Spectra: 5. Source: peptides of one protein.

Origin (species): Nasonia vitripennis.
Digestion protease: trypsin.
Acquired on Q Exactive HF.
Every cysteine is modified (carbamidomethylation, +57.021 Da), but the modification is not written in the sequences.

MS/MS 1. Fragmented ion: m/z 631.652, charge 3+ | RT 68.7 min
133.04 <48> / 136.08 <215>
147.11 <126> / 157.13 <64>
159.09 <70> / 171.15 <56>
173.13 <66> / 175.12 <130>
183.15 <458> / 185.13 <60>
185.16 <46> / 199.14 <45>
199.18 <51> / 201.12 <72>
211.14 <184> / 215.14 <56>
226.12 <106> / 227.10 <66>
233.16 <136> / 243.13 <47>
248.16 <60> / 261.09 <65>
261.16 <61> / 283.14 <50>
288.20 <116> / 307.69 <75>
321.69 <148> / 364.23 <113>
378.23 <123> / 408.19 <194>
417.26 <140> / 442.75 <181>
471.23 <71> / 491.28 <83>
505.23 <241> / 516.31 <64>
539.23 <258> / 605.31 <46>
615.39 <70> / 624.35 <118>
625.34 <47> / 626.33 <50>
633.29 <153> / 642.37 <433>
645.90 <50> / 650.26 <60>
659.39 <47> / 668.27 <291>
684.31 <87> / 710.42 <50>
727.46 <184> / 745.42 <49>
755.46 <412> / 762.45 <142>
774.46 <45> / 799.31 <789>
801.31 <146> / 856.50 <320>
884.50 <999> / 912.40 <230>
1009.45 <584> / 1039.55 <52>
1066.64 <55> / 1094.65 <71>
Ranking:
* FLRPQLEPIMEMCTK, 0.99
What each peak is: b7 884.50 | y6 799.31 | y8 1009.45 | int PI-CO 183.15 | b5 642.37 | b6 755.46 | a7 856.50 | y5 668.27 | y4 539.23 | y8++ 505.23 | y7 912.40 | y3 408.19 | int PI 211.14 | a6 727.46 | b7++ 442.75 | b5++ 321.69 | b3 417.26 | a2 233.16 | y1 147.11 | b6++ 378.23 | int PQ 226.12 | b8++ 491.28 | int EPIM 471.23 | int EP 227.10 | int ME 261.09 | b2 261.16 | y2 248.16 | y5-H2O 650.26 | int LE-CO 215.14 | Imm-C(cam) 133.04 | int LE 243.13 | b5-NH3 625.34

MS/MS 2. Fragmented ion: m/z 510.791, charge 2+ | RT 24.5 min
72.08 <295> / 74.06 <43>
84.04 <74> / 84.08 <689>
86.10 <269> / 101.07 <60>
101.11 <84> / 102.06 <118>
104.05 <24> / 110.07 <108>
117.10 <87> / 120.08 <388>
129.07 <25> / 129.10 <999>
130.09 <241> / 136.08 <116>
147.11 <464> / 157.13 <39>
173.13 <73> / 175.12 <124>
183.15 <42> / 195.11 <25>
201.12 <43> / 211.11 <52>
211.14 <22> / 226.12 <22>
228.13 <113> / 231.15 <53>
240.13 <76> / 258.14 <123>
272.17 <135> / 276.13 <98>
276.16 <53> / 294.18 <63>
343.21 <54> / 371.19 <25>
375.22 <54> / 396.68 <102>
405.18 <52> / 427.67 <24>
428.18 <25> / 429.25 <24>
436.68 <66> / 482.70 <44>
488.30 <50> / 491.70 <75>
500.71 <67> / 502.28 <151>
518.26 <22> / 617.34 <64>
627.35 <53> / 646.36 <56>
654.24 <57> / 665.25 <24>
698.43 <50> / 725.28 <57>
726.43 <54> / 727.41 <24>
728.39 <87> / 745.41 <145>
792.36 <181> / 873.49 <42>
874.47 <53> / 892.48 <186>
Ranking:
* KFQELVEK, 0.99
What each peak is: y1-H2O 129.10 | Imm-K-NH3 84.08 | y1 147.11 | Imm-F 120.08 | Imm-V 72.08 | Imm-L/I 86.10 | y1-NH3 130.09 | y7 892.48 | precursor-NH3++ 502.28 | b6 745.41 | y2-H2O 258.14 | Imm-E 102.06 | b6-NH3 728.39 | a1 101.11 | Imm-E-H2O 84.04 | y5 617.34 | Imm-Q 101.07 | b5 646.36 | y3 375.22 | b7 874.47 | y4 488.30 | int QEL 371.19 | b6-H2O 727.41 | int FQEL 518.26

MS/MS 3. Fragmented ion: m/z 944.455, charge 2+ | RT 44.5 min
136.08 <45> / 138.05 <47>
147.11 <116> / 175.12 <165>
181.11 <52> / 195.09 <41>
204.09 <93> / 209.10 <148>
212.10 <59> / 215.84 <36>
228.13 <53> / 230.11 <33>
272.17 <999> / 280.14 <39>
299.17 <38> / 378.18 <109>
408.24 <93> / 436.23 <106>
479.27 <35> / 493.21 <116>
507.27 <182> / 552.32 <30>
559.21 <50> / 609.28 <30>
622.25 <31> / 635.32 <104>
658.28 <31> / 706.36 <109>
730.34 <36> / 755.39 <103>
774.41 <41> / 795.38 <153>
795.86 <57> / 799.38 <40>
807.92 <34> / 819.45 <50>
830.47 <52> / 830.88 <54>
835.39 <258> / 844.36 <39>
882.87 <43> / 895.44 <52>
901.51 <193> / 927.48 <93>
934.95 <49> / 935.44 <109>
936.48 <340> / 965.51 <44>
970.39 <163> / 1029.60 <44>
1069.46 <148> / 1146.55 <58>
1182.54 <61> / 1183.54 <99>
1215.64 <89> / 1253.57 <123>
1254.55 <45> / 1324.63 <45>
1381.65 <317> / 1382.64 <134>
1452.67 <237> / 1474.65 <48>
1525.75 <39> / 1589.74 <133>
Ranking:
* VQAHAGAALVNFSEDCAK, 0.99
What each peak is: y13 1381.65 | y14 1452.67 | b5 507.27 | y8 970.39 | y15++ 795.38 | y9 1069.46 | y15 1589.74 | y11 1253.57 | y1 147.11 | y4 493.21 | precursor-H2O++ 935.44 | y3 378.18 | b8 706.36 | b4 436.23 | b7 635.32 | a4 408.24 | y10 1182.54 | y16++ 830.88 | b2 228.13 | b9 819.45 | y12 1324.63 | int AHA 280.14 | b3 299.17 | a5 479.27 | y5 622.25

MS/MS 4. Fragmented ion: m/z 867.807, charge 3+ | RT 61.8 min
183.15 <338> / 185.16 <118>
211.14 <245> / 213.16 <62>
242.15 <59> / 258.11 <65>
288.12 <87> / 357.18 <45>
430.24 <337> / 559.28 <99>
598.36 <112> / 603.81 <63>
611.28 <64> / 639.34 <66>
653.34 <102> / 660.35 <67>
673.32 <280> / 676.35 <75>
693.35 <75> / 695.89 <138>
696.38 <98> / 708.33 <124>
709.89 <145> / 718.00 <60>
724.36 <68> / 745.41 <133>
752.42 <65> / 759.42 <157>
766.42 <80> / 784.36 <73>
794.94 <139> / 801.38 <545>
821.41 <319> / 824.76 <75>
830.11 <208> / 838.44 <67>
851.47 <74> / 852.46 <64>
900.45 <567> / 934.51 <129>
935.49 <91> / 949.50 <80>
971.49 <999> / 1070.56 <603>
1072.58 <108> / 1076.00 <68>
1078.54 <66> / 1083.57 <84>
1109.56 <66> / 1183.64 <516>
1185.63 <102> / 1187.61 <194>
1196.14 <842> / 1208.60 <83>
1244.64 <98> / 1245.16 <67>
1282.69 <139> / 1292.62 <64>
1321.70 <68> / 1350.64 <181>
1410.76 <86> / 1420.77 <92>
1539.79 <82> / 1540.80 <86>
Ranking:
* IPPEGQAQLKEQVLVAVQNEPSAR, 0.99
What each peak is: y9 971.49 | y22++ 1196.14 | y10 1070.56 | y8 900.45 | y7 801.38 | y11 1183.64 | a2 183.15 | y4 430.24 | b8 821.41 | y6 673.32 | b2 211.14 | y23+++ 830.11 | y22-NH3++ 1187.61 | b13++ 709.89 | int VL-CO 185.16 | y5 559.28 | y14 isotope 1540.80 | y13 1410.76 | y14 1539.79 | b14++ 766.42 | b7 693.35 | b16++ 851.47 | y7-NH3 784.36 | b12++ 660.35 | int EQ 258.11 | int PEGQAQ 611.28 | int VL 213.16 | int QL 242.15 | int EQV 357.18

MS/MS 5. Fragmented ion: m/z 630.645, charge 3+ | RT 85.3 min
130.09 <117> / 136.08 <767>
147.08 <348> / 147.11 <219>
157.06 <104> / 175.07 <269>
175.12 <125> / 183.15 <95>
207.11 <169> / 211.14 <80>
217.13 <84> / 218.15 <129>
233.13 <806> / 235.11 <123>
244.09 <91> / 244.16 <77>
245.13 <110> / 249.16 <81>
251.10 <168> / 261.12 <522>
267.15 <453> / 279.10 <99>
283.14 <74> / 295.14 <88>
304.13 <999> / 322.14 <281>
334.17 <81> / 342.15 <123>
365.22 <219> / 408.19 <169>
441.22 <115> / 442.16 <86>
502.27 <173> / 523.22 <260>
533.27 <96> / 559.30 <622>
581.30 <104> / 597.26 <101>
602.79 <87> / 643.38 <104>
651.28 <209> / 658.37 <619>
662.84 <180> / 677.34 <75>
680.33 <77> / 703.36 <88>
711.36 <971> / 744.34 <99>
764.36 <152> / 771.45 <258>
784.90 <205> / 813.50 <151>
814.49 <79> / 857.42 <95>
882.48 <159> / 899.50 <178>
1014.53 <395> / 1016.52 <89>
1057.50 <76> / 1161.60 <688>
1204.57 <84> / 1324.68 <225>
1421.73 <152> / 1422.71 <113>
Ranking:
* SSFFPYFDQIVGHFAK, 0.99
What each peak is: b3-H2O 304.13 | y12++ 711.36 | int PY-CO 233.13 | Imm-Y 136.08 | y10 1161.60 | y5 559.30 | y6 658.37 | int PY 261.12 | int FF-CO 267.15 | y9 1014.53 | a2 147.08 | b3 322.14 | b2 175.07 | int PYFD 523.22 | y7 771.45 | y11 1324.68 | y1 147.11 | y3 365.22 | int PYFDQ 651.28 | y13++ 784.90 | y11++ 662.84 | y8 899.50 | y4 502.27 | int FPY 408.19 | int SF-CO 207.11 | y8-NH3 882.48 | int PYFDQI 764.36 | y12 1421.73 | y2 218.15 | int SF 235.11 | int GHF 342.15 | y1-NH3 130.09 | int FP 245.13 | y10++ 581.30 | b2-H2O 157.06 | int DQ 244.09 | int FF 295.14 | int FP-CO 217.13

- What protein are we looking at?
  TOG domain-containing protein (100114314, A0A7M7G908).

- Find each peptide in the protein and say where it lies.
  IPPEGQAQLKEQVLVAVQNEPSAR (78-101), FLRPQLEPIMEMCTK (248-262), VQAHAGAALVNFSEDCAK (457-474), KFQELVEK (495-502), SSFFPYFDQIVGHFAK (851-866).

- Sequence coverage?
  The protein has 1096 residues and they cover 81 of them (7%).